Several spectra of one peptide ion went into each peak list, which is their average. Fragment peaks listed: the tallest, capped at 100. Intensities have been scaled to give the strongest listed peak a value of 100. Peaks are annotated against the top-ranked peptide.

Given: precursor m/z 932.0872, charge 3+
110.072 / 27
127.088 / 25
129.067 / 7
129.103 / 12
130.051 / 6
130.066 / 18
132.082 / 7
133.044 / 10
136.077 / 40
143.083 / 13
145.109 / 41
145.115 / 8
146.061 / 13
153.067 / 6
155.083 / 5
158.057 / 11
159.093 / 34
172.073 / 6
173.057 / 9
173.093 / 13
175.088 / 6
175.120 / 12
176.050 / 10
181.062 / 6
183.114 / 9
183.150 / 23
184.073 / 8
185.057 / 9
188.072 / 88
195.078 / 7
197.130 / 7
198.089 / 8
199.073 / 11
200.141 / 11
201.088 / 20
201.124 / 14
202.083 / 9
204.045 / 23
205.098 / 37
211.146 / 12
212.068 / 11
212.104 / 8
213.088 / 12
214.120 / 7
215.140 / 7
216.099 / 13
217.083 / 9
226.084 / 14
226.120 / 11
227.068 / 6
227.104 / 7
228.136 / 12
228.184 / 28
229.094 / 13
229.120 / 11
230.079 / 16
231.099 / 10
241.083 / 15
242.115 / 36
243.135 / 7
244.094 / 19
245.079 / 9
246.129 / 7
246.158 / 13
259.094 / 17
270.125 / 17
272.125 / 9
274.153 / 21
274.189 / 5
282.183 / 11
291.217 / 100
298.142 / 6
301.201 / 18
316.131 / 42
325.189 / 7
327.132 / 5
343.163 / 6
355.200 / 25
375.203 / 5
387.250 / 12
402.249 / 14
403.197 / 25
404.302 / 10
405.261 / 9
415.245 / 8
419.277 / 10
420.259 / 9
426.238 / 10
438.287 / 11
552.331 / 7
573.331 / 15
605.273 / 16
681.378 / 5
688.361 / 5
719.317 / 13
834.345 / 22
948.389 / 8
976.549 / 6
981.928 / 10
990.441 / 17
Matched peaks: {"205.098": "y1", "274.153": "b1", "403.197": "b2", "605.273": "b3", "719.317": "b4", "834.345": "b5", "948.389": "b6", "990.441": "b13(2+)", "316.131": "y2-H2O", "981.928": "b13-NH3(2+)", "246.158": "a1", "375.203": "a2", "159.093": "immonium W", "145.109": "intact tag"}
Peptide call: (+144.10)-EEW(+15.99)NDNTNEDWK(+144.10)NPIAAEEW
Probability correct: 90%
PTMs: an iTRAQ 4-plex tag on the N-terminus, oxidation on W3 and an iTRAQ 4-plex tag on K12
Formula: C117[13C]6H172N30[15N]2O43
Calculated mass: 2793.2398 Da
Matched intensity: 21%
Bond coverage: 8 of 19
From protein: Small ribosomal subunit protein uS2 (RPS2, Q8IJD4)
Organism: Plasmodium falciparum

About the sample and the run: Species of origin: Plasmodium falciparum. Method used for fragmentation: HCD.